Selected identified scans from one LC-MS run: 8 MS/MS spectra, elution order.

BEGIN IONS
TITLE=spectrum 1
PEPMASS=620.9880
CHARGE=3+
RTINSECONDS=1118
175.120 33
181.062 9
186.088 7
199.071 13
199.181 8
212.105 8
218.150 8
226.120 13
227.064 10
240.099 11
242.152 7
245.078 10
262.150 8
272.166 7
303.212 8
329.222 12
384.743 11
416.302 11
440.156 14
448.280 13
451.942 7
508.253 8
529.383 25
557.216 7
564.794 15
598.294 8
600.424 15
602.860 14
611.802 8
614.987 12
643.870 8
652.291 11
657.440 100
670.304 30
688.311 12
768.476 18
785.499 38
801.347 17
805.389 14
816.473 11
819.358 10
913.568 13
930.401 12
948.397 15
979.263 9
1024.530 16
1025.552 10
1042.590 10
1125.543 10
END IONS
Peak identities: 175.120: y1 | 303.212: y2 | 416.302: y3 | 529.383: y4 | 600.424: y5 | 657.440: y6 | 329.222: y6++ | 785.499: y7 | 913.568: y8 | 1042.590: y9 | 643.870: y11++ | 245.078: b2 | 688.311: b6 | 819.358: b7 | 948.397: b8 | 768.476: y7-NH3 | 384.743: y7-NH3++ | 227.064: b2-H2O | 557.216: b5-H2O | 670.304: b6-H2O | 801.347: b7-H2O | 930.401: b8-H2O | 614.987: p-H2O+++ | 186.088: int QG | 242.152: int GAL
Possible peptides:
1. EDSDKLMEQQGALLKR: high, 99%
Mods: none
Molecular formula: C77H133N23O28S
Monoisotopic mass: 1859.9411 Da
Cleavages seen: 12 of 15
Measured neutral mass: 1859.942 Da

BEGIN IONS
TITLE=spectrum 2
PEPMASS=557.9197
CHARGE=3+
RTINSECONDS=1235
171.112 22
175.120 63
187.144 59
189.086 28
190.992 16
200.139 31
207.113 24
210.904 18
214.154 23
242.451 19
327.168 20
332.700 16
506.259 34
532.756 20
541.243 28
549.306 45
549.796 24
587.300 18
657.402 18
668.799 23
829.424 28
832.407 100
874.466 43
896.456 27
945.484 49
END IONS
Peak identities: 175.120: y1 | 587.300: y4 | 832.407: y7 | 945.484: y8 | 668.799: y11++ | 189.086: b2
Possible peptides:
1. TSFDEM(ox)LSGTHFQR: fairly high, 90%
Mods: oxidation on M6
Molecular formula: C71H106N20O25S
Monoisotopic mass: 1670.7359 Da
Cleavages seen: 6 of 13
Measured neutral mass: 1670.737 Da

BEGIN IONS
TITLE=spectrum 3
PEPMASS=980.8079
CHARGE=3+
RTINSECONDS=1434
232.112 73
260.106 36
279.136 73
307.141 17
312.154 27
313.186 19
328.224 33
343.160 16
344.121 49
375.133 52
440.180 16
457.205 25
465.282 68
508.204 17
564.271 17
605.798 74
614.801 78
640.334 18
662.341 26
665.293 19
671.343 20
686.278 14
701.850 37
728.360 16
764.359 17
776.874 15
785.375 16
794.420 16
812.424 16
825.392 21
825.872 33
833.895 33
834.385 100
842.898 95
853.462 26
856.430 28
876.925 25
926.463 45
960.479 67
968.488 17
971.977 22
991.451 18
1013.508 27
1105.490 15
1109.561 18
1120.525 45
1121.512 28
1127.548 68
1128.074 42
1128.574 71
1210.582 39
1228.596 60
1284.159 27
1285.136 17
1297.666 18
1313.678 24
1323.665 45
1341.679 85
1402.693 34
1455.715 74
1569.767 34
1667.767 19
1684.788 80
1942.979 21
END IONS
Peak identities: 307.141: y2 | 665.293: y5 | 764.359: y6 | 960.479: y8 | 1120.525: y9 | 1402.693: y12 | 701.850: y12++ | 1942.979: y17 | 971.977: y17++ | 1128.074: y20++ | 260.106: b2 | 375.133: b3 | 686.278: b6 | 232.112: a2 | 312.154: int VDP | 313.186: int PSK | 1128.574: y20++ 13C
Possible peptides:
1. C(cam)VDPVDPSKPVMVNPGKC(cam)PVVTEQC(cam)K: fairly high, 90%
Mods: carbamidomethylation on C1, carbamidomethylation on C18 and carbamidomethylation on C25
Molecular formula: C124H206N34O40S4
Monoisotopic mass: 2939.4013 Da
Cleavages seen: 10 of 25
Measured neutral mass: 2939.402 Da

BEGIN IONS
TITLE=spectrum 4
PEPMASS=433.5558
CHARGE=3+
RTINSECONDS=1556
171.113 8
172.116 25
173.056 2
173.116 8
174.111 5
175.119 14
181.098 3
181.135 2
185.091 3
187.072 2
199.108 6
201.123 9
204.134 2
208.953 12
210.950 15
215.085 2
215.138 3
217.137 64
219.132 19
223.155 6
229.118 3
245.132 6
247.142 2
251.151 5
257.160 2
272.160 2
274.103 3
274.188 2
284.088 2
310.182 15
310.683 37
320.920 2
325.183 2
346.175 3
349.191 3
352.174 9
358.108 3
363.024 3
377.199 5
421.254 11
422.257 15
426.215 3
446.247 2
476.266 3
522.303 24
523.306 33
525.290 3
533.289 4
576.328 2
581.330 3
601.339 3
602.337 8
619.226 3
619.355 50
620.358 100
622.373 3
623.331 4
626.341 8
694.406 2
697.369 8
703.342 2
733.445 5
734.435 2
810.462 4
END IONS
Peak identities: 175.119: y1 | 426.215: y3 | 525.290: y4 | 626.341: y5 | 697.369: y6 | 349.191: y6++ | 810.462: y7 | 358.108: b3-H2O
Possible peptides:
1. EMDILATVNHR: fairly high, 90%
Mods: none
Molecular formula: C54H91N17O18S
Monoisotopic mass: 1297.6449 Da
Cleavages seen: 6 of 10
Measured neutral mass: 1297.646 Da

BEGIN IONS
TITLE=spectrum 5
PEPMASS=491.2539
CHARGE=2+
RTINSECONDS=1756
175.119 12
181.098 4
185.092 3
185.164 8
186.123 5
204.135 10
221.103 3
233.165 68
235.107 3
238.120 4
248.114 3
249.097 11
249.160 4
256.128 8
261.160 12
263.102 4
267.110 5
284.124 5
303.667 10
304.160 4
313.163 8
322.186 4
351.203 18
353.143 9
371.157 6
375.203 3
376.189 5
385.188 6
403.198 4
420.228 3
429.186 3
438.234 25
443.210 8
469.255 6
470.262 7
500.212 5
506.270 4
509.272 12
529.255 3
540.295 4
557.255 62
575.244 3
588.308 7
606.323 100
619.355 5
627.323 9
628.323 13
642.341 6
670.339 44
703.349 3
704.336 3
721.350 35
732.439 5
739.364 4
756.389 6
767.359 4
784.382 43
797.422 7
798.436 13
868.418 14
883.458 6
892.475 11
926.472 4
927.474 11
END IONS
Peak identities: 204.135: y2 | 351.203: y3 | 438.234: y4 | 509.272: y5 | 606.323: y6 | 303.667: y6++ | 721.350: y7 | 868.418: y8 | 261.160: b2 | 376.189: b3 | 186.123: y2-H2O | 420.228: y4-H2O | 588.308: y6-H2O | 703.349: y7-H2O | 233.165: a2 | 235.107: int SF | 238.120: int PAS-H2O | 256.128: int PAS | 263.102: int FD | 284.124: int DPA | 371.157: int DPAS | 403.198: int PASF
Possible peptides:
1. LFDPASFGK: high, 99%
Mods: none
Molecular formula: C47H68N10O13
Monoisotopic mass: 980.4967 Da
Cleavages seen: 7 of 8
Measured neutral mass: 980.493 Da
Looks chimeric with: IYQHEGISAFFR [z=3] - 175.119: y1 | 322.186: y2 | 469.255: y3 | 540.295: y4 | 627.323: y5 | 926.472: y8

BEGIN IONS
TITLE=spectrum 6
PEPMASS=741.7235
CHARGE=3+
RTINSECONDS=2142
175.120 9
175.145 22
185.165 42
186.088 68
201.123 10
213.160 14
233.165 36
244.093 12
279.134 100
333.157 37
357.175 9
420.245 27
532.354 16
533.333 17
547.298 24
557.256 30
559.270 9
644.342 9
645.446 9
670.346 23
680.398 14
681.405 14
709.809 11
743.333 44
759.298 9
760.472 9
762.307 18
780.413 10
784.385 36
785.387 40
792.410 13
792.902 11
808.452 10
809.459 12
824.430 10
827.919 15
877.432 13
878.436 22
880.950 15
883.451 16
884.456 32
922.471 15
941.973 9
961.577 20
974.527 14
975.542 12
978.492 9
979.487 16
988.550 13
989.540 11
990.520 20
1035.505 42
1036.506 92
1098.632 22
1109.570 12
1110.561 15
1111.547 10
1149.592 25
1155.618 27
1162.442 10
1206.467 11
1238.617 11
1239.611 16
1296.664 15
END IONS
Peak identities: 1155.618: y10 | 792.410: y14++ | 827.919: y15++ | 884.456: y16++ | 941.973: y17++ | 213.160: b2 | 201.123: y2-NH3 | 185.165: a2
Possible peptides:
1. VLQDIAFGSHPFSQVLHEAK: fairly high, 90%
Mods: none
Molecular formula: C102H155N27O29
Monoisotopic mass: 2222.1484 Da
Cleavages seen: 6 of 19
Measured neutral mass: 2222.149 Da

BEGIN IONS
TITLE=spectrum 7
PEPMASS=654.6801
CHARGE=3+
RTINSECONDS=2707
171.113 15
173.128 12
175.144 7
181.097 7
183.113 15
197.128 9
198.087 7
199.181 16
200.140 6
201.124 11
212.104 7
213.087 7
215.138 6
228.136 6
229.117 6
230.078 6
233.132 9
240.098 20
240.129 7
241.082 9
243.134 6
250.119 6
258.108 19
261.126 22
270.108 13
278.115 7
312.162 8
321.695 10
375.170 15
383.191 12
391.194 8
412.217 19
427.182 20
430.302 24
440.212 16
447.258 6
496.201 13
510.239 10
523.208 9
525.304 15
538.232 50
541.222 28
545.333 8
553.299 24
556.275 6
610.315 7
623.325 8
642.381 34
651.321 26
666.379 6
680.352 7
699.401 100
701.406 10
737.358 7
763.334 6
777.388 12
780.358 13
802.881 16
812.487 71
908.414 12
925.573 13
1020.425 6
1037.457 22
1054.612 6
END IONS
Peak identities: 430.302: y4 | 545.333: y5 | 642.381: y6 | 321.695: y6++ | 699.401: y7 | 812.487: y8 | 925.573: y9 | 1054.612: y10 | 261.126: b2 | 375.170: b3 | 538.232: b4 | 651.321: b5 | 780.358: b6 | 908.414: b7 | 1037.457: b8 | 197.128: b2-CH4SO | 763.334: b6-NH3 | 1020.425: b8-NH3 | 233.132: a2 | 510.239: a4 | 623.325: a5 | 171.113: int IG | 200.140: int LN-CO | 213.087: int PD | 215.138: int IE-CO | 228.136: int LN | 240.098: int EQ-H2O | 243.134: int IE | 250.119: int NY-CO | 258.108: int EQ | 270.108: int GPD | 278.115: int NY | 383.191: int IGPD | 391.194: int LNY
Possible peptides:
1. M(ox)LNYIEQEIIGPDGLIK: high, 99%
Mods: oxidation on M1
Molecular formula: C88H144N20O28S
Monoisotopic mass: 1961.0180 Da
Cleavages seen: 12 of 16
Measured neutral mass: 1961.018 Da

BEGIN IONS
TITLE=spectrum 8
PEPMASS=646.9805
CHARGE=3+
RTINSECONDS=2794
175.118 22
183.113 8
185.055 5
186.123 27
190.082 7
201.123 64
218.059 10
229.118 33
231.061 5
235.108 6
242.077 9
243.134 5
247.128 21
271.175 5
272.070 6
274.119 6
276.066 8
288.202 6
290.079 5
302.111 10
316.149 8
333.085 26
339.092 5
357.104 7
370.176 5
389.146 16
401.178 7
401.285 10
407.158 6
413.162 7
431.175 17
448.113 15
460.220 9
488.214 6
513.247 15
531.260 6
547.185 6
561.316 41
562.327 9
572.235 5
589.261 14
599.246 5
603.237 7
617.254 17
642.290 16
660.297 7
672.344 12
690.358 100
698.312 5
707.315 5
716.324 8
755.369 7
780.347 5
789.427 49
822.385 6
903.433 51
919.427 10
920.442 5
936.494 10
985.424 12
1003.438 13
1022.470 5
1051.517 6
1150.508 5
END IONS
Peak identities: 175.118: y1 | 288.202: y2 | 401.285: y3 | 561.316: y4 | 690.358: y5 | 789.427: y6 | 936.494: y7 | 1051.517: y8 | 290.079: b2 | 531.260: b4 | 660.297: b5 | 1003.438: b8 | 1150.508: b9 | 271.175: y2-NH3 | 672.344: y5-H2O | 272.070: b2-H2O | 513.247: b4-H2O | 642.290: b5-H2O | 755.369: b6-H2O | 985.424: b8-H2O | 201.123: int LD-CO | 229.118: int LD | 231.061: int DD | 243.134: int IE | 274.119: int C(cam)L | 389.146: int VEC(cam)
Possible peptides:
1. EC(cam)KIELDDFVEC(cam)LLR: high, 99%
Mods: carbamidomethylation on C2 and carbamidomethylation on C12
Molecular formula: C83H135N21O28S2
Monoisotopic mass: 1937.9227 Da
Cleavages seen: 11 of 14
Measured neutral mass: 1937.920 Da

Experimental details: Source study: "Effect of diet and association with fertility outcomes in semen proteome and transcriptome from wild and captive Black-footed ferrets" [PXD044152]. Sample species: Mustela nigripes. Semen from wild and captive black-footed ferrets kept on different diets (wild prairie dog diet, control horsemeat diet, vitamin E supplemented diet, carcass diet) was profiled by proteomics and transcriptomics to explore links between diet, captivity and fertility. For proteomics, semen from animals of the same diet group was pooled because protein amounts were small. Semen pellets lysed in RIPA buffer with protease/phosphatase inhibitors; S-Trap tryptic digestion; C18 nanoLC (60 min) on Orbitrap Exploris 480, data-dependent top-30 HCD acquisition; label-free quantification with MSFragger/IonQuant. Experimental condition: material: semen (pooled by diet group); method: C18 nanoLC 60 min, Orbitrap Exploris 480, data-dependent acquisition. Digestion: trypsin.